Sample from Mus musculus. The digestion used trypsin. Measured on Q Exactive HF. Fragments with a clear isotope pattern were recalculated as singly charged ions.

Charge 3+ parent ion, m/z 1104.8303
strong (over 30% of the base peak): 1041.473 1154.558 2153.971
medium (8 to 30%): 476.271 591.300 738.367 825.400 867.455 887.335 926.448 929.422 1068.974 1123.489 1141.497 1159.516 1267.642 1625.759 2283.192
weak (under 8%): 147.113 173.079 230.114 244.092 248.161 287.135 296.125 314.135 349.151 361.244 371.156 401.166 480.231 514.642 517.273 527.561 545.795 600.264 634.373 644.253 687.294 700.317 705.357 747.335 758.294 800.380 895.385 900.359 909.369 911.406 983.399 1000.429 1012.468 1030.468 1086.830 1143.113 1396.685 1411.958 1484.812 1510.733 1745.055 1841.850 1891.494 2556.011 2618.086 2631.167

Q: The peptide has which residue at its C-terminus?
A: K, lysine.

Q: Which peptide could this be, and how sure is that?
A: TQGPTDSLETEPSESQDNEILDTSFDDLTK (very high, 99%)

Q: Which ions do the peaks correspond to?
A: 147.113 y1+ | 248.161 y2+ | 361.244 y3+ | 476.271 y4+ | 591.300 y5+ | 738.367 y6+ | 825.400 y7+ | 926.448 y8+ | 1041.473 y9+ | 1154.558 y10+ | 1267.642 y11+ | 1396.685 y12+ | 1510.733 y13+ | 1625.759 y14+ | 2153.971 y19+ | 230.114 b2+ | 287.135 b3+ | 600.264 b6+ | 687.294 b7+ | 800.380 b8+ | 929.422 b9+ | 1030.468 b10+ | 1159.516 b11+ | 1068.974 y19-NH3++ | 911.406 b9-H2O+ | 1012.468 b10-H2O+ | 1141.497 b11-H2O+ | 244.092 internal QD | 296.125 internal PTD-H2O | 314.135 internal PTD | 371.156 internal GPTD | 401.166 internal PTDS | 644.253 internal PSESQD

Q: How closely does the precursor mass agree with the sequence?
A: The error is +0.1 ppm, given a calculated m/z of 1104.8302.

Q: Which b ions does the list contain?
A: b2, b3, b6, b7, b8, b9, b10 and b11.

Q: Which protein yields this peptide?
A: Ribonuclease P protein subunit p38 (Rpp38, Q80UU2), residues 207 to 236.